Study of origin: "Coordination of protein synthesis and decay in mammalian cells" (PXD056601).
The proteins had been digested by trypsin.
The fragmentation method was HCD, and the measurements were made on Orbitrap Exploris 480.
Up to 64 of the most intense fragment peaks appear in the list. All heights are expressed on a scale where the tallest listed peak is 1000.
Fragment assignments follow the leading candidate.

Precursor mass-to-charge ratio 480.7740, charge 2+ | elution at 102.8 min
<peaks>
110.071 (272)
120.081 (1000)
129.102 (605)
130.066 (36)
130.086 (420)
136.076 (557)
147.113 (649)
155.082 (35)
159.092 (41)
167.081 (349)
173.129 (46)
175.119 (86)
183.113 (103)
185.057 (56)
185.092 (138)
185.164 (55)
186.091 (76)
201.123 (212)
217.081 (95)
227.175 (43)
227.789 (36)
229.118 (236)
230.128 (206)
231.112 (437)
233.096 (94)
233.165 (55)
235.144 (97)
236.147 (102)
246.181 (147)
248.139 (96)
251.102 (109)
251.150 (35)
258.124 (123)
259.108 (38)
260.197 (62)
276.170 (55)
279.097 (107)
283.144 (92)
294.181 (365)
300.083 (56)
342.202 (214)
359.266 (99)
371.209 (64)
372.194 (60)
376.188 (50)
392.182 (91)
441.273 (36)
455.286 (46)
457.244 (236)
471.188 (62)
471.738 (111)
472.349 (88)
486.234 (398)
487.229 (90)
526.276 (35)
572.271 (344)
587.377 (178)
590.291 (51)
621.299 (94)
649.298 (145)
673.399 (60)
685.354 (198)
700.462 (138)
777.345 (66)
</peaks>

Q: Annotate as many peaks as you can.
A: y(1) at 147.113 | y(2) at 246.181 | y(3) at 359.266 | y(4) at 472.349 | y(5) at 587.377 | y(6) at 700.462 | y(1)-18 at 129.102 | y(1)-17 at 130.086 | b(4)-18 at 471.188 | a(2) at 233.096

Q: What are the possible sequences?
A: EMLDILVK 0.98

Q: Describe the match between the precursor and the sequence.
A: -2.8 ppm, based on a calculated m/z of 480.7754.

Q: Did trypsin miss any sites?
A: There are none.

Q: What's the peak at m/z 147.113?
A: m/z 147.113 is labelled y(1), which refers to the last residue (K), charge 1+.